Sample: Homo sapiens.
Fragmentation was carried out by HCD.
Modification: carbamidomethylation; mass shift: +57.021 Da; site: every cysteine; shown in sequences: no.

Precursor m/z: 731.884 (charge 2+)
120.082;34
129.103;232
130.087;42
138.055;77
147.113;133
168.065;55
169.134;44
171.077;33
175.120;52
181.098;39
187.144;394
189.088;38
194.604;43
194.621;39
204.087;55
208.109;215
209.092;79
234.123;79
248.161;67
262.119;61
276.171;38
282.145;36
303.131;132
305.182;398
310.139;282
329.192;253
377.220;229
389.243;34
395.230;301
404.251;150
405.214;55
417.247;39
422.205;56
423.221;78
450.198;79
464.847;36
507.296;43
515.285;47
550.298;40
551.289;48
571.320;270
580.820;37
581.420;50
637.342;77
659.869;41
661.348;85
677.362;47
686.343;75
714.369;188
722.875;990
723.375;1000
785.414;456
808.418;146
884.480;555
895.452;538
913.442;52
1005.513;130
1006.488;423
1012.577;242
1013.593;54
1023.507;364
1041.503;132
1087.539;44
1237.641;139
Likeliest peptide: QPTIQSFEQVGTK, confident
Formula: C64H103N17O22 | Intensity explained: 55% | Bonds covered: 9 of 12 | Protein match: Tissue factor (F3, P13726) | Position in protein: 142-154 | Protein's organism: Homo sapiens | Stretches of unproven order: Q1-P2, T3-I4, E8-Q9
Identified fragments: 120.08 = Imm-F, 129.10 = y1-H2O, 130.09 = y1-NH3, 147.11 = y1, 208.11 = b2-H2O, 209.09 = b2-NH3, 248.16 = y2, 305.18 = y3, 310.14 = b3-NH3, 404.25 = y4, 423.22 = b4-NH3, 515.29 = y5-NH3, 550.30 = b5-H2O, 661.35 = y6, 722.88 = precursor-H2O^2+, 723.38 = precursor-NH3^2+, 808.42 = y7, 895.45 = y8, 913.44 = b8-H2O, 1006.49 = y9-NH3, 1023.51 = y9, 1041.50 = b9-H2O, 1237.64 = y11